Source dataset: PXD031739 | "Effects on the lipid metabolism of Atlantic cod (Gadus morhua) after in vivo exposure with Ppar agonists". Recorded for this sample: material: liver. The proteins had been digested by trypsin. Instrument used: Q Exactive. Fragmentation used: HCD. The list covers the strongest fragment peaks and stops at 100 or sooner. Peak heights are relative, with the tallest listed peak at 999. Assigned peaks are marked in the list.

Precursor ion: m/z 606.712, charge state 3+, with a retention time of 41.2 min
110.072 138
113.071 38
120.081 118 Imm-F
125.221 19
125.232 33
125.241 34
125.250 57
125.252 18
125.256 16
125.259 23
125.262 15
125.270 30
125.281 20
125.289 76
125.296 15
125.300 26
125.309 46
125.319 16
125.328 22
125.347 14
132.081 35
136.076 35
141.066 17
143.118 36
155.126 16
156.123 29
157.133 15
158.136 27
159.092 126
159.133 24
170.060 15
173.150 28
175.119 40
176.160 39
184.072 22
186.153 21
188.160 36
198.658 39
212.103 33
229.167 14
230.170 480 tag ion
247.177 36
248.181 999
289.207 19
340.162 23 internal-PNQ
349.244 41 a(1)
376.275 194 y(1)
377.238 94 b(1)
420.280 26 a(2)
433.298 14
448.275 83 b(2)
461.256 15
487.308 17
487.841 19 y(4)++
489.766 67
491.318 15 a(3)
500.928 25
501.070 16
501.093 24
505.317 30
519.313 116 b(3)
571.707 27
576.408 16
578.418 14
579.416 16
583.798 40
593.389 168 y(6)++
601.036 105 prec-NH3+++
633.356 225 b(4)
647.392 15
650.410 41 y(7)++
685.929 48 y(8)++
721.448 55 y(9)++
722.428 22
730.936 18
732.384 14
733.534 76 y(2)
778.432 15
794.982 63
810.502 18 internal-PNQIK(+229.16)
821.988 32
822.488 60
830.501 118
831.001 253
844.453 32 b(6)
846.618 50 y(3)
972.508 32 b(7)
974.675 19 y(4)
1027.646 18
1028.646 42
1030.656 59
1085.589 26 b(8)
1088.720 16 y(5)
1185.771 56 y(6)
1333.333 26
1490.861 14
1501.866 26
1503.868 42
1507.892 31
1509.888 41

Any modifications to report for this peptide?
Yes, list a TMT 6/10/11-plex tag on the N-terminus, a TMT 6/10/11-plex tag on K9 and a TMT 6/10/11-plex tag on K10.

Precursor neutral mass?
The calculation (m/z − 1.00728) × 3 returns 1817.114 Da.

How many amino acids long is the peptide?
10 residues.

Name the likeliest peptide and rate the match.
1. (+229.16)-FAANPNQIK(+229.16)K(+229.16) [very strong, 99%]

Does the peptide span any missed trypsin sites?
Missed cleavage count: 1; located after K9.